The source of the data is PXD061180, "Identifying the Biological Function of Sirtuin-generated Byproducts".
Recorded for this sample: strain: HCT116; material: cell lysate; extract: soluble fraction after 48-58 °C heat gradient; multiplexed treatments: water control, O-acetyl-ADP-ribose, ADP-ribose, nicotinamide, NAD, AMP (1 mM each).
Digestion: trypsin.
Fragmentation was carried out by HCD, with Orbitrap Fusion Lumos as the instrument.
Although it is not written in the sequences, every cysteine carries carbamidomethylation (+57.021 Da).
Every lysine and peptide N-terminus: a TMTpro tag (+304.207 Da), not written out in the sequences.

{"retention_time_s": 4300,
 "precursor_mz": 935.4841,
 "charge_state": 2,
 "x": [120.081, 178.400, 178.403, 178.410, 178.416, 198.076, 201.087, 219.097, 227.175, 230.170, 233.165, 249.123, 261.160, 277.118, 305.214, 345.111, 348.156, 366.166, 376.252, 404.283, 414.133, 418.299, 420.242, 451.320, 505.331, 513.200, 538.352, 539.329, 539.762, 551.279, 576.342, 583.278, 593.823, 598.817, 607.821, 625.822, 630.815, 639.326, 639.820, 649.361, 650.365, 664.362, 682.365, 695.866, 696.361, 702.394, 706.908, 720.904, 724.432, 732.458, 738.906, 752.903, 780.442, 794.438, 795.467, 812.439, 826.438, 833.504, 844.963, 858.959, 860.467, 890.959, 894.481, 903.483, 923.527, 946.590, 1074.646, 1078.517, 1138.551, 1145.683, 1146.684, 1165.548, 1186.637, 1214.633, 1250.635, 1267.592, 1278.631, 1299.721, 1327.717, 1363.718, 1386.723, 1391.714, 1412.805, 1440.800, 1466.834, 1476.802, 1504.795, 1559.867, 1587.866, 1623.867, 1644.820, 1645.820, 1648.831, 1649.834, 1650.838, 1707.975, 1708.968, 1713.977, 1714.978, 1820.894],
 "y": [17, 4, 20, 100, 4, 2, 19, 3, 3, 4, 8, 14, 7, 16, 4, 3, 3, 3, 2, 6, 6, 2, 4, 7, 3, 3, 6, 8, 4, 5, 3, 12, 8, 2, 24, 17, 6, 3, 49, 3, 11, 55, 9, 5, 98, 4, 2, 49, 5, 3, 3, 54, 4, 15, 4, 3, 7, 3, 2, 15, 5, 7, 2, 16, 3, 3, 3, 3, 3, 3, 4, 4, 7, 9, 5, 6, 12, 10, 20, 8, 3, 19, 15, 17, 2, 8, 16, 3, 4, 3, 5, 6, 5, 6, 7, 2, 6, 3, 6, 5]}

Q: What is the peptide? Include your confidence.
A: DRPM(ox)EESLLLFEA
Reliability: 98%
Next best: nothing close

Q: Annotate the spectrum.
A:
120.081,imm F
201.087,y2-H2O
219.097,y2
305.214,tag ion
348.156,y3-H2O
366.166,y3
420.242,b1
539.762,b6^2
576.342,b2
583.278,b7^2
630.815,b8-H2O^2
639.820,b8^2
696.361,b9^2
752.903,b10^2
826.438,b11^2
890.959,b12^2
903.483,y8-H2O
1078.517,b6
1165.548,b7
1214.633,b8-CH4SO
1250.635,a8
1278.631,b8
1327.717,b9-CH4SO
1363.718,a9
1386.723,y12-CH4SO
1391.714,b9
1440.800,b10-CH4SO
1476.802,a10
1504.795,b10
1587.866,b11-CH4SO